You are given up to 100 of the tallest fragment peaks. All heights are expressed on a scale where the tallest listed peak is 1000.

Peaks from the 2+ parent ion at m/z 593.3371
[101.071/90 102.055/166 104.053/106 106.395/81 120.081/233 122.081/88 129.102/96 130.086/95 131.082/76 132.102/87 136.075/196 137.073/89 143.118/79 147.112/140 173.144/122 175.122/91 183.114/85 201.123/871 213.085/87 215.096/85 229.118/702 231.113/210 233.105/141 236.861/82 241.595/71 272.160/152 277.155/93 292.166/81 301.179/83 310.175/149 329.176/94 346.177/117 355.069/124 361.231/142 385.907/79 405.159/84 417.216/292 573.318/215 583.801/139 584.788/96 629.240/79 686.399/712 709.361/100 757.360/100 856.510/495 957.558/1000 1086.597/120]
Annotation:
| m/z | ion |
|---|---|
| 132.102 | y(1) |
| 417.216 | y(4) |
| 573.318 | y(5) |
| 686.399 | y(6) |
| 856.510 | y(8) |
| 957.558 | y(9) |
| 1086.597 | y(10) |
| 229.118 | b(2) |
| 201.123 | a(2) |
| 272.160 | internal TGI |
| 102.055 | imm(E) |
| 104.053 | imm(M) |
Proposed peptide: VETGIIRPGML 99%
Error: +0.8 ppm; Backbone bonds with an ion: 7 of 10; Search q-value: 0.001; Observed mass: 1184.660 Da; Cleavage: one end was not made by the enzyme; Residues whose order the peaks leave open: G4-I5, P8-M10

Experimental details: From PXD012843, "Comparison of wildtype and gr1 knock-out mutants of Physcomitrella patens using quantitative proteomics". Biological source: Physcomitrium patens. Protease for the digest: trypsin. MS instrument: Q Exactive | fragmentation: HCD.